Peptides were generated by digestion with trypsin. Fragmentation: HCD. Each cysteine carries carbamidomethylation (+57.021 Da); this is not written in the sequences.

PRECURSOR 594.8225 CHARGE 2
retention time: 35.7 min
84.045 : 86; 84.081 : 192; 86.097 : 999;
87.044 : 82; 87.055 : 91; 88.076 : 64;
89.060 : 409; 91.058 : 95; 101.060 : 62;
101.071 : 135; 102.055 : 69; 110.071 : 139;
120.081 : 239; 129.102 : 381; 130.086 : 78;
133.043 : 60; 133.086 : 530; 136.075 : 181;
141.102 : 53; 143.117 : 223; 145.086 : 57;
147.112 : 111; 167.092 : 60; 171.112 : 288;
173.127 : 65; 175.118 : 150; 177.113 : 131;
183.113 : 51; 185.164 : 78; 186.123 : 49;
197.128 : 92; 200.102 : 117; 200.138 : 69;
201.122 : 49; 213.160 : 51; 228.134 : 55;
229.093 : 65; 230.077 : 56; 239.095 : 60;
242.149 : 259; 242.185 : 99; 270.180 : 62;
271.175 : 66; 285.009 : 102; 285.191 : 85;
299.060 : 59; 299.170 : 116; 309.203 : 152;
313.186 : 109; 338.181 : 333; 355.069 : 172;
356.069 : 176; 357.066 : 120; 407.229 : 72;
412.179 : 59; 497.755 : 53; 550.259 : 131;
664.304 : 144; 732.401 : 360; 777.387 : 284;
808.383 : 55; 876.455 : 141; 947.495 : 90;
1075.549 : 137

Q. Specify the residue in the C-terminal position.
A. The residue is arginine (R).

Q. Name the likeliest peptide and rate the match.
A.
1) IGAAVLNPDYR (confidence 0.99)

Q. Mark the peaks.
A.
175.12,y1
338.18,y2
550.26,y4
664.30,y5
777.39,y6
876.46,y7
947.50,y8
1075.55,y10
171.11,b2
242.15,b3
313.19,b4
143.12,a2
285.19,a4
200.10,int GAA
299.17,int GAAV
86.10,imm(L/I)
87.06,imm(N)
136.08,imm(Y)